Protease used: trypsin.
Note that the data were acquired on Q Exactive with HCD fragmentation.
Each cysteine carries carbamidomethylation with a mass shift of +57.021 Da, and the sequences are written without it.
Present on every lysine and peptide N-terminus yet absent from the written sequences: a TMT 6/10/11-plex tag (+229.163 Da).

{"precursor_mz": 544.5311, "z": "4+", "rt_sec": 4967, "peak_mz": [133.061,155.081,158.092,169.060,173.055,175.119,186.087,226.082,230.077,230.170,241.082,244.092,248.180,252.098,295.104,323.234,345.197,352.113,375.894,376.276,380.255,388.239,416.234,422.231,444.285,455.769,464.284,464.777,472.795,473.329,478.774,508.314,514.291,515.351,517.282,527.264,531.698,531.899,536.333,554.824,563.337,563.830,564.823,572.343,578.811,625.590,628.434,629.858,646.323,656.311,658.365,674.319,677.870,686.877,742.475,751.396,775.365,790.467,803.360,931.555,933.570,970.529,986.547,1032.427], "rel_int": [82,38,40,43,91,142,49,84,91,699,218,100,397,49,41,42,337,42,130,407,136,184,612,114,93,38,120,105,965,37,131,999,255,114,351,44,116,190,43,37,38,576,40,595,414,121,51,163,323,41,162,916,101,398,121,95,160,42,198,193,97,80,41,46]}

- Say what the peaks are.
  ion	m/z
y1 +K	376.28
y3 2+ +IR	323.23
y4 2+ +N	380.26
y5 2+ +Q	444.29
y6 2+ +G	472.80
y7 2+ +A	508.31
y8 2+ +Q	572.34
y9 2+ +D	629.86
y10 2+ +G	658.37
y11 2+ +G	686.88
y12 2+ +E	751.40
b1 +D	345.20
b2 +A	416.23
b4 +EE	674.32
b5 +E	803.36
b8 +GGD	1032.43
y2-NH3	515.35
y3-NH3	628.43
y4-NH3	742.48
y6-NH3 2+	464.28
y8-NH3 2+	563.83
y11-H2O 2+	677.87
b3-H2O	527.26
b4-H2O	656.31
a2	388.24
a3	517.28
a4	646.32
a5	775.37
int(GQ-CO)	158.09
int(GD)	173.06
int(GQ)	186.09
int(GGD)	230.08
int(DQ)	244.09
cleaved tag	230.17

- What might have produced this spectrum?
  DAEEEGGDQAGQNIRK
Match probability: 0.99

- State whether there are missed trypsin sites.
  Cleavage did not occur after R15; the total is 1.

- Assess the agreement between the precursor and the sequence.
  A theoretical m/z of 544.5315 puts the error at -0.8 ppm.

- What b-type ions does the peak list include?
  b1, b2, b4, b5 and b8.